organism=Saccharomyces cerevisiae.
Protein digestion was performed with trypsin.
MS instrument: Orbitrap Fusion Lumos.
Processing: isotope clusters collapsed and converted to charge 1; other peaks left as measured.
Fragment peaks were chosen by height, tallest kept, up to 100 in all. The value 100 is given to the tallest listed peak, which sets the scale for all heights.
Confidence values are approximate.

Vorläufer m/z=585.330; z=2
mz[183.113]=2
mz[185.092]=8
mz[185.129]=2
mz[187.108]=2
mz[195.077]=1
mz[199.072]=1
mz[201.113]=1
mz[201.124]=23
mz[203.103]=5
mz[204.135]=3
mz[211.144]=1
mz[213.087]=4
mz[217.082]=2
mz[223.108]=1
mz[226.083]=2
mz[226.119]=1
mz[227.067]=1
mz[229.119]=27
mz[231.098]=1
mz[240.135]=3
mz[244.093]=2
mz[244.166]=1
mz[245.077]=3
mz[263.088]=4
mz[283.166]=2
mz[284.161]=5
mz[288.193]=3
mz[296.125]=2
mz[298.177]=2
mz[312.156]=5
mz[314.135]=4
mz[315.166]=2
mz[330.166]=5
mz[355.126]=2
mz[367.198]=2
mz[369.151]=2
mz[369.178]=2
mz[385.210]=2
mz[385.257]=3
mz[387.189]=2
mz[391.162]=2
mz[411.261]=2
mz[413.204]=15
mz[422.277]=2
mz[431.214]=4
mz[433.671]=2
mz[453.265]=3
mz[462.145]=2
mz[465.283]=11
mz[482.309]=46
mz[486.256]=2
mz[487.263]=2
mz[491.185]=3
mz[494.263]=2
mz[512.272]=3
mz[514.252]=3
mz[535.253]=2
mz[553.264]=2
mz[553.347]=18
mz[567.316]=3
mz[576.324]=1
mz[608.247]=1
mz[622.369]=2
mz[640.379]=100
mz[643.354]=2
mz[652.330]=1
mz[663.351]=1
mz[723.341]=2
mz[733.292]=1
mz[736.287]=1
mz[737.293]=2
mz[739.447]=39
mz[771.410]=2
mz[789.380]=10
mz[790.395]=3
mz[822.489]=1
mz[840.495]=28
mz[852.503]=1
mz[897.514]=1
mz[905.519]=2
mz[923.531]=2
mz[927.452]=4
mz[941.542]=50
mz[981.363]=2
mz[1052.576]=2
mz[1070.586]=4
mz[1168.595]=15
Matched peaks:
* 385.26 = y3 +PIR
* 482.31 = y4 +P
* 553.35 = y5 +A
* 640.38 = y6 +S
* 739.45 = y7 +V
* 840.50 = y8 +T
* 941.54 = y9 +T
* 1070.59 = y10 +E
* 229.12 = b2 +VE
* 330.17 = b3 +T
* 431.21 = b4 +T
* 465.28 = y4-NH3
* 622.37 = y6-H2O
* 822.49 = y8-H2O
* 923.53 = y9-H2O
* 1052.58 = y10-H2O
* 312.16 = b3-H2O
* 413.20 = b4-H2O
* 512.27 = b5-H2O
* 201.12 = a2
* 576.32 = prec-H2O++
* 185.09 = int(TT-H2O)
* 187.11 = int(VS)
* 203.10 = int(TT)
* 211.14 = int(PI)
* 213.09 = int(ET-H2O)
* 231.10 = int(ET)
Possible peptides:
- VETTVSAPPIR: secure, 99%
Calculated mass: 1168.6452 Da | Explained intensity: 74% | Bonds covered: 8 of 10 | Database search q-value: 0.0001 | Protein match: COPII coat assembly protein SEC16 (SEC16, P48415) | Precursor neutral mass: 1168.645 Da